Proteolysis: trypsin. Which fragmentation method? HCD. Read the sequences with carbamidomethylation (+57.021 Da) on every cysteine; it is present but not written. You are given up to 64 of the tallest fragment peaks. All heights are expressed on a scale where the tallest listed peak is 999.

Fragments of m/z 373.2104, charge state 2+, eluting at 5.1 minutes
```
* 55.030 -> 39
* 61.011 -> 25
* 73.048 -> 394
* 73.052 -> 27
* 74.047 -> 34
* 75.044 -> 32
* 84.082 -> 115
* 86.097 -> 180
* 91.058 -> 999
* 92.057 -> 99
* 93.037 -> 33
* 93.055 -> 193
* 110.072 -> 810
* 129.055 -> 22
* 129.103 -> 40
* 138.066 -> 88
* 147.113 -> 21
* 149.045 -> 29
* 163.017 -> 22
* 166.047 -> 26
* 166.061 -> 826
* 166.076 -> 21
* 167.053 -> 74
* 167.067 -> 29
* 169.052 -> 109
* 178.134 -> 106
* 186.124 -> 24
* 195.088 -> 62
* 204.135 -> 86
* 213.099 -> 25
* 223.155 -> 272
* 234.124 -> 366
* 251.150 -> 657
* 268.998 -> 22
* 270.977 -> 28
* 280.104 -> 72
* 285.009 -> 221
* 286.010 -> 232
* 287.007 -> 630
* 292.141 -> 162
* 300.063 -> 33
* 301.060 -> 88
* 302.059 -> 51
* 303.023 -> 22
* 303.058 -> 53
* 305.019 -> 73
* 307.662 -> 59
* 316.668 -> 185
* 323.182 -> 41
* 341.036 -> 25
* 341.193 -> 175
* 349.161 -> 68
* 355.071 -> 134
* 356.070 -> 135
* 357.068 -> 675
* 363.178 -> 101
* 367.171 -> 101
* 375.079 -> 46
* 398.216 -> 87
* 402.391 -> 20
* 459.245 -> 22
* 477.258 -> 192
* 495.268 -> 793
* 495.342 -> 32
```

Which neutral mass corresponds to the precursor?
Take the m/z, subtract 1.00728, multiply what remains by 2, and you get 744.406 Da.

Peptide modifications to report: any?
Modifications to report: none.

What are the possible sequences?
IHPGHGK
Conf.: high

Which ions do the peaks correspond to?
- immonium K-NH3, 84.082
- immonium L/I, 86.097
- immonium H, 110.072
- y_1-H2O, 129.103
- y_1, 147.113
- y_2-H2O, 186.124
- y_2, 204.135
- a_2, 223.155
- b_2, 251.150
- internal HPG, 292.141
- y_6^2, 316.668
- y_3-H2O, 323.182
- y_3, 341.193
- internal PGHG, 349.161
- y_4, 398.216
- y_5, 495.268

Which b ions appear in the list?
b2.

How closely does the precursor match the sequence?
The mass error is +4.2 ppm, as the calculated m/z is 373.2088.

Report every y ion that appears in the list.
y1, y2, y3, y4, y5 and y6.

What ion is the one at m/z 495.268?
The peak at m/z 495.268 is assigned to y_5, which represents the last 5 residues (PGHGK), charge 1+.